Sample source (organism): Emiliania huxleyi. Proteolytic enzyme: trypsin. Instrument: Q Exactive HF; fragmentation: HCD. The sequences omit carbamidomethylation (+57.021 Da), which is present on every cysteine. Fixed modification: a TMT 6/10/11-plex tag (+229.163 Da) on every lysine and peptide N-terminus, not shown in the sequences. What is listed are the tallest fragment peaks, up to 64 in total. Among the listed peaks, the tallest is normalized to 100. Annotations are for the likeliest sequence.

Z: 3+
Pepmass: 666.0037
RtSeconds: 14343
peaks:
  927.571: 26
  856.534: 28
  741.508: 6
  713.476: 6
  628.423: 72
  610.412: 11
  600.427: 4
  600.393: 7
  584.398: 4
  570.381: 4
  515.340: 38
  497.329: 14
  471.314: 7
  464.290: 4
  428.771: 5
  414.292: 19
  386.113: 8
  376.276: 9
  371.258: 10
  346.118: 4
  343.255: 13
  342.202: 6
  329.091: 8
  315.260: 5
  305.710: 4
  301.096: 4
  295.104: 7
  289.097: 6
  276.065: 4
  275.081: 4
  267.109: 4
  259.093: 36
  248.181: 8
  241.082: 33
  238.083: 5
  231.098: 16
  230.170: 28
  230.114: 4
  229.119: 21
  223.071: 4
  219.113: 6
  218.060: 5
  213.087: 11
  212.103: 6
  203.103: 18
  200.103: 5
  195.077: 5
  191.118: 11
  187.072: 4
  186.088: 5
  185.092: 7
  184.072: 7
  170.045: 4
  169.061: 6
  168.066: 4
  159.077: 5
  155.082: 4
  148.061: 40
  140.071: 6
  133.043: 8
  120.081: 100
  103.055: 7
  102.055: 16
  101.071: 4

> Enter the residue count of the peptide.
Residues: 17.

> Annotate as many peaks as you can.
mz,ion
148.061,y1
343.255,b1
414.292,b2
515.340,b3
628.423,b4
741.508,b5
856.534,b6
927.571,b7
259.093,y2-H2O
497.329,b3-H2O
610.412,b4-H2O
315.260,a1
600.427,a4
159.077,int. DA-CO
186.088,int. QG
187.072,int. DA
191.118,int. AF-CO
200.103,int. AQ
203.103,int. TE-CO
212.103,int. GAT-H2O
213.087,int. TE-H2O
218.060,int. GC
219.113,int. AF
229.119,int. LD
230.114,int. GAT
231.098,int. TE
275.081,int. GCG
289.097,int. CGA
342.202,int. LLD
346.118,int. QGC
101.071,immonium Q
102.055,immonium E
120.081,immonium F
133.043,immonium C(cam)
230.170,whole tag

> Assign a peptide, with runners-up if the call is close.
* LATLLDAFAQGCGATEE | 99%

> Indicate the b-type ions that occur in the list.
b1, b2, b3, b4, b5, b6 and b7.

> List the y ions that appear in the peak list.
y1.